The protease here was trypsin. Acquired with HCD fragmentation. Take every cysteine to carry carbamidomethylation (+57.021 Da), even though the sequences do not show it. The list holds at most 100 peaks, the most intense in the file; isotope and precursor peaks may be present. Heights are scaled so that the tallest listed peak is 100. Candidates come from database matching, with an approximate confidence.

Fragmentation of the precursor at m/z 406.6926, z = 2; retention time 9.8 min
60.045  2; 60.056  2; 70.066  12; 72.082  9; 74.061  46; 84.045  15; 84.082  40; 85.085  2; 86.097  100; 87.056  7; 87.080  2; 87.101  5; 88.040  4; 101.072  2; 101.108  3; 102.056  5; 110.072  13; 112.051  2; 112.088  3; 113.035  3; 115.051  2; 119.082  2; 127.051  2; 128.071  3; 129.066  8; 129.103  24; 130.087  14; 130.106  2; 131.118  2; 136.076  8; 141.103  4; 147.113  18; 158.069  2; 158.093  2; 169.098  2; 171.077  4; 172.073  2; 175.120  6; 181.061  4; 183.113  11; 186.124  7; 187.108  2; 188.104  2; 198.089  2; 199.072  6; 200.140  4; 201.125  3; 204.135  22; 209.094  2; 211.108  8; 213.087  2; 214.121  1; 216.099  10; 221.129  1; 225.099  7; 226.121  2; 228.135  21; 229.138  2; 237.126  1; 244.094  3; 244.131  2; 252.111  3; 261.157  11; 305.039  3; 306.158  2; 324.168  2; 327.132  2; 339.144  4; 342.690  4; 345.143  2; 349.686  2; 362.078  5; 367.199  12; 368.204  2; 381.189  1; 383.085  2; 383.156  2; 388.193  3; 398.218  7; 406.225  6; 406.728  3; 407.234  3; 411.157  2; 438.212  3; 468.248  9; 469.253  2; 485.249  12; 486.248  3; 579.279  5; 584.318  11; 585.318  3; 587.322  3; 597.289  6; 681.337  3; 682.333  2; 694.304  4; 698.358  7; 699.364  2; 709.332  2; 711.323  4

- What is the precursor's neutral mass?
  811.371 Da, where the mass equals 2 times (m/z − 1.00728).

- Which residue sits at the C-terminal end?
  K, that is, lysine.

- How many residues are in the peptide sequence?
  7 residues.

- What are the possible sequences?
  TNETYGK
Conf.: 99%

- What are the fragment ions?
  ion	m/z
y1	147.113
y2	204.135
y3	367.199
y4	468.248
y5	597.289
b2	216.099
b3	345.143
y1-H2O	129.103
y1-NH3	130.087
y2-H2O	186.124
y2-NH3	187.108
y5-H2O	579.279
y6-NH3	694.304
b2-H2O	198.089
b2-NH3	199.072
b3-H2O	327.132
a1	74.061
a2	188.104
immonium E-H2O	84.045
immonium K-NH3	84.082
immonium N	87.056
immonium K	101.108
immonium E	102.056
immonium Y	136.076
immonium K-NH3 13C	85.085
y1-H2O 13C	130.106
y3 13C	368.204
y4 13C	469.253

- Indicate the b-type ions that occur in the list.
  b2 and b3.

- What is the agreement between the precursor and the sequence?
  Since the calculated m/z is 406.6929, the error works out to -0.7 ppm.